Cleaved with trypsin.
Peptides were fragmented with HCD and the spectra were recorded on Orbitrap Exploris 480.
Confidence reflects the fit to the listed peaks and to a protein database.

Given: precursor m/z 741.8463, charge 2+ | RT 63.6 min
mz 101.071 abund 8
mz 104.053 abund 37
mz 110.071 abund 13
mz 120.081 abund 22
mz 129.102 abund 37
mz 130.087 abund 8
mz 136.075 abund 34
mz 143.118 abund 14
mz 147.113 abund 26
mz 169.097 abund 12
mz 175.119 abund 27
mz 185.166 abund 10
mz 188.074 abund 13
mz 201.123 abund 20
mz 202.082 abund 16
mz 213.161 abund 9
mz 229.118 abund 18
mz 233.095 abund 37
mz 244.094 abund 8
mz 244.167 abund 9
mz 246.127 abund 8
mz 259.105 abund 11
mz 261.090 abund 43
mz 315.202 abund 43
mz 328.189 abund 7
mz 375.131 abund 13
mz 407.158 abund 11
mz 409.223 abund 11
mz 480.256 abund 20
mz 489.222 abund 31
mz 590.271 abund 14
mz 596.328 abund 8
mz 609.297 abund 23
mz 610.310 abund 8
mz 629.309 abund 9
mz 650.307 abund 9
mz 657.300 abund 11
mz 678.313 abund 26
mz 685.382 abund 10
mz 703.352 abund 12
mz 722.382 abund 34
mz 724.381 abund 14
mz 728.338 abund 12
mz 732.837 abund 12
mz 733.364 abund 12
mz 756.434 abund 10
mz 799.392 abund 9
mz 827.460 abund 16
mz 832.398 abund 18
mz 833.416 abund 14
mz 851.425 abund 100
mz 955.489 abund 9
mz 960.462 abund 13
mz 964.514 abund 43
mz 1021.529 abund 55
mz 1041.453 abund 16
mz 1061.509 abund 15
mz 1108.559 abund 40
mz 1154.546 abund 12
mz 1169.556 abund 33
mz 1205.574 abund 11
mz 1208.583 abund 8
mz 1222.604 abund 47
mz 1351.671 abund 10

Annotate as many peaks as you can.
| m/z | ion |
|---|---|
| 175.119 | y1 +R |
| 409.223 | y3 +AY |
| 480.256 | y4 +A |
| 609.297 | y5 +E |
| 722.382 | y6 +L |
| 851.425 | y7 +E |
| 964.514 | y8 +I |
| 1021.529 | y9 +G |
| 1108.559 | y10 +S |
| 1222.604 | y11 +N |
| 261.090 | b2 +ME |
| 375.131 | b3 +N |
| 833.416 | y7-H2O |
| 1205.574 | y11-NH3 |
| 233.095 | a2 |
| 732.837 | precursor-H2O^2+ |
| 202.082 | internal-NS |
| 244.094 | internal-EN |
| 259.105 | internal-NSG |
| 104.053 | immonium M |
| 136.075 | immonium Y |

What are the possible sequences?
MENSGIELEAAYR
Confidence in the match: confident, 99%

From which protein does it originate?
TonB dependent receptor (BILFYP9_03653, A0A6N2WSH9, Bacteroides intestinalis), residues 768 to 780 (other genes whose proteins hold it: 4).